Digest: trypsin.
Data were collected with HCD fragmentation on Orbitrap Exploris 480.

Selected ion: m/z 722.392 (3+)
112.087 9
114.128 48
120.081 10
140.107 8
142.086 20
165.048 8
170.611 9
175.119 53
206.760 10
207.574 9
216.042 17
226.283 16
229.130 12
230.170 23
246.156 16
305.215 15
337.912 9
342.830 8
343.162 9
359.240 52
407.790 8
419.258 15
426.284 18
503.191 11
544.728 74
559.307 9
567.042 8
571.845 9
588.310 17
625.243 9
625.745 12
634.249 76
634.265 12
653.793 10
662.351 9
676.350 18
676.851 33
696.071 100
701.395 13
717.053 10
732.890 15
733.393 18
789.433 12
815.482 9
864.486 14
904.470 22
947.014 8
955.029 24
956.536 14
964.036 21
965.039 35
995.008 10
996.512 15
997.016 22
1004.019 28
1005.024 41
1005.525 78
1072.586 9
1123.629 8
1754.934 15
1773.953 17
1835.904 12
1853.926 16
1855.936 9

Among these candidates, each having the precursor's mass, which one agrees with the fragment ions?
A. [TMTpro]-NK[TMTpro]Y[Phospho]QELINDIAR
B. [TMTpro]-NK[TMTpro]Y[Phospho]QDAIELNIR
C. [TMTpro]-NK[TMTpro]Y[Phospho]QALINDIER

Which one? A, [TMTpro]-NK[TMTpro]Y[Phospho]QELINDIAR. Counting the matched b and y ions gives 10 for A, 3 for B and 3 for C.

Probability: 99%
Labelled peaks: y1 (175.119); y2 (246.156); y3 (359.240); y5 (588.310); y6 (701.395); b1 (419.258); b2 2+ (426.284); b5 2+ (676.350); b6 2+ (732.890); b7 2+ (789.433); y2-NH3 (229.130); R-NH3 immonium (112.087); Y(ph) immonium (216.042); cleaved tag (305.215); b6 2+ iso1 (733.393)